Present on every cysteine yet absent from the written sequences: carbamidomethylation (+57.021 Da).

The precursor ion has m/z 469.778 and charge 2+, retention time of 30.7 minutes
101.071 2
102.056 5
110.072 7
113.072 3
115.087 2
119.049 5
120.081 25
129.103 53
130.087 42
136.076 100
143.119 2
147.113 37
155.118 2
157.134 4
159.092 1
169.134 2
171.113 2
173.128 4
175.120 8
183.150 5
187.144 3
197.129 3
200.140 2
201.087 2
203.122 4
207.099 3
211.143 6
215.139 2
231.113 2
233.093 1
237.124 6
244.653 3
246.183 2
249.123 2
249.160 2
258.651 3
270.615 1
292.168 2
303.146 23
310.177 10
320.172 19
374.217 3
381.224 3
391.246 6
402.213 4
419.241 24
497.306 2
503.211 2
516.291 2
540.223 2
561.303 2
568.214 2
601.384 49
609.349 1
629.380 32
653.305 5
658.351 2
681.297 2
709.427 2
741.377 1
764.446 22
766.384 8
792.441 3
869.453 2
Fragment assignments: 147.11 = y(1) +K, 310.18 = y(2) +Y, 320.17 = b(2) +YR, 419.24 = b(3) +V, 516.29 = b(4) +P, 258.65 = b(4)++, 629.38 = b(5) +L, 792.44 = b(6) +Y, 129.10 = y(1)-H2O, 130.09 = y(1)-NH3, 292.17 = y(2)-H2O, 303.15 = b(2)-NH3, 402.21 = b(3)-NH3, 391.25 = a(3), 601.38 = a(5), 764.45 = a(6), 169.13 = internal VP-CO, 183.15 = internal PL-CO, 197.13 = internal VP, 211.14 = internal PL, 136.08 = imm(Y)
Rank 1: YRVPLYK
Conf.: very likely
Modified residues: none; Theoretical neutral mass: 937.5385 Da; Backbone bonds with an ion: 5 of 6; Protein match: Carbamoyltransferase YgeW (HMPREF9195_00459, A0AA87TH88); Order not shown by the fragments: Y1-R2

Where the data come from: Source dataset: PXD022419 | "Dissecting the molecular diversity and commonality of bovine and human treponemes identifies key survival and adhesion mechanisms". Recorded for this sample: material: cell pellet. The digest was prepared with trypsin. The mass spectrometer was Q Exactive.